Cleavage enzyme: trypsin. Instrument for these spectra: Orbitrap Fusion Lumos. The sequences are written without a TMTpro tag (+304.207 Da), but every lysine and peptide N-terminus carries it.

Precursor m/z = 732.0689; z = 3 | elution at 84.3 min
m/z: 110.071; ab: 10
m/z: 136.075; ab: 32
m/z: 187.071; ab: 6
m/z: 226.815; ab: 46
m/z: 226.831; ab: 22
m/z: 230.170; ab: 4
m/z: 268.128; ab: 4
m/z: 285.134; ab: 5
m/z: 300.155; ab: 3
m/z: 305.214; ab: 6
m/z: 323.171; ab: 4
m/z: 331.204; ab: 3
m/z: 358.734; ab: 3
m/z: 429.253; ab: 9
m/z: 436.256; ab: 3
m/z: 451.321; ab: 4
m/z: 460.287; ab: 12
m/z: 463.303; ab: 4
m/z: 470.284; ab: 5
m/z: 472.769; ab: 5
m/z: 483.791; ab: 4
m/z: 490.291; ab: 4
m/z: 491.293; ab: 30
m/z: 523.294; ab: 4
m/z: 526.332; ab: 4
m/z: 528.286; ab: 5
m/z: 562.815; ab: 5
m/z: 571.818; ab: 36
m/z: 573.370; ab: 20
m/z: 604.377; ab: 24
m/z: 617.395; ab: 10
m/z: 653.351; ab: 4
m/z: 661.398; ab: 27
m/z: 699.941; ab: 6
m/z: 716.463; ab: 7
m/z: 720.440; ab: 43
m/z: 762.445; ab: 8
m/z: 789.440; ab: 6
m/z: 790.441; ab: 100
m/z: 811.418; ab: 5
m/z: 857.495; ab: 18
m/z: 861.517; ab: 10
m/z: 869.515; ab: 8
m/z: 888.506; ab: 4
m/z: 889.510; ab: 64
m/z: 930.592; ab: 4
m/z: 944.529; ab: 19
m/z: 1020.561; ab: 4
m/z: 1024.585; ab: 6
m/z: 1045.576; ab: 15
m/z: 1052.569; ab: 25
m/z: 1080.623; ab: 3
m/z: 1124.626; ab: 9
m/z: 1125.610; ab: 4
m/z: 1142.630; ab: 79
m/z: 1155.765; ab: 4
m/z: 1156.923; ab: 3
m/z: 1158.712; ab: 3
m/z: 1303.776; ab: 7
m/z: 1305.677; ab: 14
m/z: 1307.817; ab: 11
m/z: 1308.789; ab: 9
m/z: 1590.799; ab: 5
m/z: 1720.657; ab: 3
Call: WIGEVYPTSHFLTIAR
ID confidence: high
Calculated mass: 2193.1907 Da
Share of listed intensity explained: 73%
Order not shown by the fragments: T13-R16
Identified fragments:
110.071 → Imm-H
136.075 → Imm-Y
187.071 → int(GE)
285.134 → int(HF)
300.155 → int(IGE)
305.214 → tag ion
429.253 → y7²⁺
460.287 → y4
463.303 → a1
472.769 → y8²⁺
491.293 → b1
523.294 → y9²⁺
562.815 → y10-H2O²⁺
571.818 → y10²⁺
573.370 → y5
604.377 → b2
653.351 → y11²⁺
661.398 → b3
720.440 → y6
762.445 → a4
790.441 → b4
811.418 → b11²⁺
857.495 → y7
861.517 → a5
889.510 → b5
944.529 → y8
1045.576 → y9
1052.569 → b6
1124.626 → y10-H2O
1125.610 → y10-NH3
1142.630 → y10